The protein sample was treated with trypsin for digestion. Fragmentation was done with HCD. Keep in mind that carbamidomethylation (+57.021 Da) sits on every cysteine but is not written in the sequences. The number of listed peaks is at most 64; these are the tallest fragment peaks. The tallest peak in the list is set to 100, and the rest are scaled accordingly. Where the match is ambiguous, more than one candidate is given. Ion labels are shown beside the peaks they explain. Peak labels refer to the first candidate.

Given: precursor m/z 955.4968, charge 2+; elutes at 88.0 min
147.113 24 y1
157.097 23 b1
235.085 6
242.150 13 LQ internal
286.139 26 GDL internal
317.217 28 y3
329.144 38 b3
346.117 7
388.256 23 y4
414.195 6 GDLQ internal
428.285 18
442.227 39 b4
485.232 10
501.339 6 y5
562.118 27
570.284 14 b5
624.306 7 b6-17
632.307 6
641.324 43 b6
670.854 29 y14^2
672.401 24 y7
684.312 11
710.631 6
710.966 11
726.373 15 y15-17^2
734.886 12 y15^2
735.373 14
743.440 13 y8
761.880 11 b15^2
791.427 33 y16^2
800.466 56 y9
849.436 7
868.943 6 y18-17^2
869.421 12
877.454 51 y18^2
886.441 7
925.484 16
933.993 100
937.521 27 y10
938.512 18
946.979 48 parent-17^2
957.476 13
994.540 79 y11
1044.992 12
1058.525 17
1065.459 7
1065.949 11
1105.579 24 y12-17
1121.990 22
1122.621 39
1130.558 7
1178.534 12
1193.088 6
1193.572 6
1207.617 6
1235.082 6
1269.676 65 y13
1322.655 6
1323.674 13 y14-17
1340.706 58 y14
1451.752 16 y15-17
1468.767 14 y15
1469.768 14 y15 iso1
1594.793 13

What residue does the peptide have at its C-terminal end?
Lysine [K].

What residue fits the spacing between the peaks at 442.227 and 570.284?
Here the gap is 128.057, a match for glutamine (Q) with its residue mass of 128.059.

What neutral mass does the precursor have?
First m/z − 1.00728, then × 2: 1908.979 Da.

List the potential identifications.
  [+43.0058]-IGDLQAFQGHGAGNLAGLK, probability 99%

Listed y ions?
y1, y3, y4, y5, y7, y8, y9, y10, y11, y13, y14, y15, y16 and y18.

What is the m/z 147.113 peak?
The peak at m/z 147.113 belongs to y1, i.e. the last residue (K), charge 1+.